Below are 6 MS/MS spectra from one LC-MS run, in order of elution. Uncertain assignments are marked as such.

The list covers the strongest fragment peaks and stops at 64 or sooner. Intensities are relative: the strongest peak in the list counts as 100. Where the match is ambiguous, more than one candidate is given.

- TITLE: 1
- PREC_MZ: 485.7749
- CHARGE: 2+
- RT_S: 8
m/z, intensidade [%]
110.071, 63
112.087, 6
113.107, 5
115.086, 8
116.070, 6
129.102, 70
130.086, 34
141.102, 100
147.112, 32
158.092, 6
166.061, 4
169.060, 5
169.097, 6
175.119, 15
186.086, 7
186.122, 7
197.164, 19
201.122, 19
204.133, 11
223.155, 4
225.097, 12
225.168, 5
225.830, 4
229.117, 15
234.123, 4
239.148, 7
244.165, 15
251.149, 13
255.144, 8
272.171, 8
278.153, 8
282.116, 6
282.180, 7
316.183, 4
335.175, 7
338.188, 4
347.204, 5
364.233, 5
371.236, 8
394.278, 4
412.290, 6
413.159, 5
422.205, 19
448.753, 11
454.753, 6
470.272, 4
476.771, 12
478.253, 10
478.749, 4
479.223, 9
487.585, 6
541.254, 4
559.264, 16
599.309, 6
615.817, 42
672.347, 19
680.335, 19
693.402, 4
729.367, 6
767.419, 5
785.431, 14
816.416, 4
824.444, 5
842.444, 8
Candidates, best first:
1) (cam)-KLLHSGMK (possible)
2) K(cam)LLHSGMK (unlikely)
Fragment annotation for the leading candidate:
- 110.071: immonium H
- 129.102: y1-H2O
- 130.086: y1-NH3
- 147.112: y1
- 186.122: b1
- 278.153: y2
- 282.116: internal HSG
- 282.180: b2-NH3
- 335.175: y3
- 347.204: b6 2+
- 364.233: internal LLH
- 394.278: b3-H2O
- 412.290: b3
- 413.159: internal HSGM
- 422.205: y4
- 476.771: precursor-H2O 2+
- 541.254: y5-H2O
- 559.264: y5
- 672.347: y6
- 693.402: b6
- 767.419: y7-H2O
- 785.431: y7
- 824.444: b7

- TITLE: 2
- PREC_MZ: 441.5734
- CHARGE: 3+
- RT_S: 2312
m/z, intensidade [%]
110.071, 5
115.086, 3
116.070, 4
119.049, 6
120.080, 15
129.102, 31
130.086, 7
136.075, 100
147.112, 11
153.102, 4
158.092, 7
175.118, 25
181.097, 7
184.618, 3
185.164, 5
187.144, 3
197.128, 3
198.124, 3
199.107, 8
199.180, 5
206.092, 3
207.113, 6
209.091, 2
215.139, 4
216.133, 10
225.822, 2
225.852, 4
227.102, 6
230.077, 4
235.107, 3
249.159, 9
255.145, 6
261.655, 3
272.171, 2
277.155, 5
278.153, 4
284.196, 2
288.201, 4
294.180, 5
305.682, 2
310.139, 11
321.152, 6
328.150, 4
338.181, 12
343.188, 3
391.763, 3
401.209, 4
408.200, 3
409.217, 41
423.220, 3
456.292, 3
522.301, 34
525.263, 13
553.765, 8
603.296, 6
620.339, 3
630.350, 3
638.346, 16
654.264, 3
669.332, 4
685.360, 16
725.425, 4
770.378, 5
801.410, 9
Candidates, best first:
1) SKT(-h2o)PEIYLAYR (possible)
2) SKTPE(-h2o)IYLAYR (unlikely)
3) S(-h2o)KTPEIYLAYR (unlikely)
Fragment annotation for the leading candidate:
- 136.075: immonium Y
- 153.102: internal T(-h2o)P-CO
- 158.092: y1-NH3
- 175.118: y1
- 181.097: internal T(-h2o)P
- 198.124: b2-H2O
- 199.107: b2-NH3
- 207.113: internal AY-CO
- 209.091: internal PE-H2O
- 216.133: b2
- 227.102: internal PE
- 235.107: internal AY
- 249.159: internal IY-CO
- 261.655: y4 2+
- 277.155: internal IY
- 310.139: internal T(-h2o)PE
- 321.152: y2-NH3
- 338.181: y2
- 343.188: y5 2+
- 401.209: b7 2+
- 409.217: y3
- 423.220: internal T(-h2o)PEI
- 522.301: y4
- 525.263: b5
- 620.339: b6-H2O
- 638.346: b6
- 685.360: y5
- 801.410: b7

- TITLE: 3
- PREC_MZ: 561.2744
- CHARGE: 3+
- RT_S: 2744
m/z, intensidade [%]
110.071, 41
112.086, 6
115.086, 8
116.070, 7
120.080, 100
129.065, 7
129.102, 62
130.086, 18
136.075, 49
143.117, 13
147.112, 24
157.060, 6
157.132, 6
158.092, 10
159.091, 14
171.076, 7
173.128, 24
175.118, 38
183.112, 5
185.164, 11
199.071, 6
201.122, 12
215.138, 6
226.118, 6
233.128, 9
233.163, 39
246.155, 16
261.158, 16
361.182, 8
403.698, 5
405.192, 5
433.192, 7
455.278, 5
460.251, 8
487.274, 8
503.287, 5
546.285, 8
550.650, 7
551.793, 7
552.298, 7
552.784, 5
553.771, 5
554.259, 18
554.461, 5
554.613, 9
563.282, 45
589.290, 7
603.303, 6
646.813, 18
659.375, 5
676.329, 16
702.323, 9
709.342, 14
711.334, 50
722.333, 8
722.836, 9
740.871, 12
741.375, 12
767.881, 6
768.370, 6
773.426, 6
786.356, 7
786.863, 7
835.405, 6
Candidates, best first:
1) FLESTD(-h2o)SFNNELKR (possible)
2) FLESTDS(-h2o)FNNELKR (unlikely)
3) FLEST(-h2o)DSFNNELKR (unlikely)
Fragment annotation for the leading candidate:
- 112.086: immonium R-NH3
- 120.080: immonium F
- 158.092: y1-NH3
- 175.118: y1
- 233.163: a2
- 261.158: b2
- 552.784: y9 2+
- 603.303: y10 2+
- 646.813: y11 2+
- 659.375: y5
- 702.323: y12-H2O 2+
- 711.334: y12 2+
- 767.881: y13 2+
- 773.426: y6

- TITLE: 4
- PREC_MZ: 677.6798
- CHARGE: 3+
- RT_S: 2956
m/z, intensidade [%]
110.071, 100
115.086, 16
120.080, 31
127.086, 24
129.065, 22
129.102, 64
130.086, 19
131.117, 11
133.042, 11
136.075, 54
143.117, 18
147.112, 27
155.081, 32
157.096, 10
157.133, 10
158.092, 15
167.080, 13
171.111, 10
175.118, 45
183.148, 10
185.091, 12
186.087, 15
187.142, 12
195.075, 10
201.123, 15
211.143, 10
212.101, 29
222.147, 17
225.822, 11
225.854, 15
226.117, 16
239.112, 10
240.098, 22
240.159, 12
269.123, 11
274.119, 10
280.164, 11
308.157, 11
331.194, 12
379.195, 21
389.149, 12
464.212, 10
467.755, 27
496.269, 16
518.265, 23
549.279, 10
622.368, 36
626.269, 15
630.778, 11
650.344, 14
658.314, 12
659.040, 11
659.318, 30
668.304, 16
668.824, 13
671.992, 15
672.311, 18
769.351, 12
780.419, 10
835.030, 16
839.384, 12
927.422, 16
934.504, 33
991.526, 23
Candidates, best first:
1) GGAGASGGAGAAAALGPGGTPGPPVR (possible)
Fragment annotation:
- 158.092: a3
- 175.118: y1
- 186.087: b3
- 467.755: y10 2+
- 496.269: y11 2+
- 622.368: y6
- 927.422: b14
- 934.504: y10
- 991.526: y11

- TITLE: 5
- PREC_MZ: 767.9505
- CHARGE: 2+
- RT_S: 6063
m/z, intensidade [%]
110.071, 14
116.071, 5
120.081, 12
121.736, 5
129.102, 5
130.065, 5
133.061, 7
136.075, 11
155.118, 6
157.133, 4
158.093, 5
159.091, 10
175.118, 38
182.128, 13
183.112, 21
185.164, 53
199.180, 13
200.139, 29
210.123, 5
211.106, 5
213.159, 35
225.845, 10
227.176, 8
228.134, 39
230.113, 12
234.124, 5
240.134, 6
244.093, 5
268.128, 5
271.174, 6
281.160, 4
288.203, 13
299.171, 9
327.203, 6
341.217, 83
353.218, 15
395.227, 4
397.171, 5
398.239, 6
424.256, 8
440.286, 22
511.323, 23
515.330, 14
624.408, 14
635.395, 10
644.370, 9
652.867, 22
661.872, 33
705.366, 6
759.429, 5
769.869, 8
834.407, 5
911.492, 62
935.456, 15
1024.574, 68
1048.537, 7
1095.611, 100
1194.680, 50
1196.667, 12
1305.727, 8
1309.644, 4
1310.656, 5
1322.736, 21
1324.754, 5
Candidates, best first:
1) IVQVALN(-nh3)GLENILR (likely)
Fragment annotation:
- 158.093: y1-NH3
- 175.118: y1
- 183.112: internal LN(-nh3)-CO
- 185.164: a2
- 199.180: internal IL-CO
- 200.139: internal VQ-CO
- 211.106: internal LN(-nh3)
- 213.159: b2
- 227.176: internal IL
- 228.134: internal VQ
- 244.093: internal EN
- 268.128: internal LN(-nh3)G
- 271.174: y2-NH3
- 288.203: y2
- 299.171: internal QVA
- 327.203: internal VQV
- 341.217: b3
- 397.171: internal N(-nh3)GLE
- 398.239: internal VQVA
- 440.286: b4
- 511.323: b5
- 515.330: y4
- 624.408: b6
- 644.370: y5
- 652.867: y12-H2O 2+
- 661.872: y12 2+
- 759.429: precursor-NH3 2+
- 911.492: y8
- 1024.574: y9
- 1095.611: y10
- 1194.680: y11
- 1322.736: y12

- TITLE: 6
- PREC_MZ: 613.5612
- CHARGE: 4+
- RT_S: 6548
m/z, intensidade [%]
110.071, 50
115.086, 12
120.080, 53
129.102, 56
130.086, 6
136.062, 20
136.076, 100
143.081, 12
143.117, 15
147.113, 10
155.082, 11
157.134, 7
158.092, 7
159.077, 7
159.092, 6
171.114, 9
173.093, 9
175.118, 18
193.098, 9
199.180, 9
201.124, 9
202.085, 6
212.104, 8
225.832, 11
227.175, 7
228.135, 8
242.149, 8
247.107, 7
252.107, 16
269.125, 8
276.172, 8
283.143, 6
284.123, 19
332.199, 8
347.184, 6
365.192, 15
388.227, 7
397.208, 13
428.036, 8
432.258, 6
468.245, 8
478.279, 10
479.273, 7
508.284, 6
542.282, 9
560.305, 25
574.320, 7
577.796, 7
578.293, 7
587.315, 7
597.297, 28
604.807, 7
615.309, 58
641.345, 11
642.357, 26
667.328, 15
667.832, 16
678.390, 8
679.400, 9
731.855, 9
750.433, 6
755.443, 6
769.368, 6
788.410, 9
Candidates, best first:
1) HNILYFLTYAD(-h2o)EYAIGYFKK (possible)
2) HNILYFLT(-h2o)YADEYAIGYFKK (possible)
3) HNILYFLTYADE(-h2o)YAIGYFKK (unlikely)
Fragment annotation for the leading candidate:
- 110.071: immonium H
- 120.080: immonium F
- 129.102: y1-H2O
- 130.086: y1-NH3
- 136.076: immonium Y
- 147.113: y1
- 242.149: internal AIG
- 252.107: b2
- 347.184: b3-H2O
- 365.192: b3
- 478.279: b4
- 641.345: b5
- 642.357: y5
- 667.328: b11 2+
- 667.832: b11 2+ 13C
- 731.855: b12 2+
- 755.443: y6
- 788.410: b6

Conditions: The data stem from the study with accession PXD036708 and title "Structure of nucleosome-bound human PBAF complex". The origin of the sample is Homo sapiens. Proteins were proteolysed with trypsin. The measurements used Q Exactive as the mass spectrometer and HCD for fragmentation.